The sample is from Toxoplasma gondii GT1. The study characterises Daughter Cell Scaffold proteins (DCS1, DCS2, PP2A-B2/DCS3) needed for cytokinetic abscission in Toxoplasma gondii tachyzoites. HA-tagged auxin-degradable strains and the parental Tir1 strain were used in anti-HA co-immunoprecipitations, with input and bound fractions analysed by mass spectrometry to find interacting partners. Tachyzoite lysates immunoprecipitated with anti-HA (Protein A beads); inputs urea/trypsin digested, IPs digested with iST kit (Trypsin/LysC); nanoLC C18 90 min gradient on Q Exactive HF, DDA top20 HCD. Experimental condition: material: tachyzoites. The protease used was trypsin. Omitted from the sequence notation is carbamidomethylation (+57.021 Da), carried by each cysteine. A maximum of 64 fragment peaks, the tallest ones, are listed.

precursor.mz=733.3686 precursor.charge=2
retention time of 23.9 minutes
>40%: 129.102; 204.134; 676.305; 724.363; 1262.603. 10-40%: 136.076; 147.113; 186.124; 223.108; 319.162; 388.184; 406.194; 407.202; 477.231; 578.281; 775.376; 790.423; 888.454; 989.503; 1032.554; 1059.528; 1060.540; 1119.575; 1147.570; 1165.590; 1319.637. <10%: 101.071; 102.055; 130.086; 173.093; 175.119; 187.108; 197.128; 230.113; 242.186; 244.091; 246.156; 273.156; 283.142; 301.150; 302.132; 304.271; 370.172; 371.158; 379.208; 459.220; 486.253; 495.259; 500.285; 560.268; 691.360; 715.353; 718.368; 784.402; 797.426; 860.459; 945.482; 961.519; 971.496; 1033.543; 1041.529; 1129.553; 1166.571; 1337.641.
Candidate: SYRPGDVITASN[+0.9840]GK [confident]
Elemental formula: C62H100N18O23
Mass error: +1.2 ppm
Explained intensity: 85%
Backbone bonds with an ion: 9 of 13
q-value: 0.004
From protein: Leucyl aminopeptidase LAP (TGGT1_290670, S7UP88)
Protein positions: 608-621
Protein's organism: Toxoplasma gondii
Precursor neutral mass: 1464.723 Da
Peak annotations: 147.113 y1; 204.134 y2; 319.162 y3; 406.194 y4; 477.231 y5; 578.281 y6; 691.360 y7; 790.423 y8; 1059.528 y11; 407.202 b3; 676.305 b6; 775.376 b7; 388.184 b7^2; 888.454 b8; 989.503 b9; 495.259 b9^2; 1060.540 b10; 1147.570 b11; 1262.603 b12; 1319.637 b13; 129.102 y1-H2O; 130.086 y1-NH3; 186.124 y2-H2O; 187.108 y2-NH3; 301.150 y3-H2O; 302.132 y3-NH3; 459.220 y5-H2O; 560.268 y6-H2O; 1041.529 y11-H2O; 486.253 b4-H2O; 971.496 b9-H2O; 1129.553 b11-H2O; 223.108 a2; 379.208 a3; 860.459 a8; 1032.554 a10; 1119.575 a11; 724.363 precursor-H2O^2; 173.093 internal-TA; 136.076 Y immonium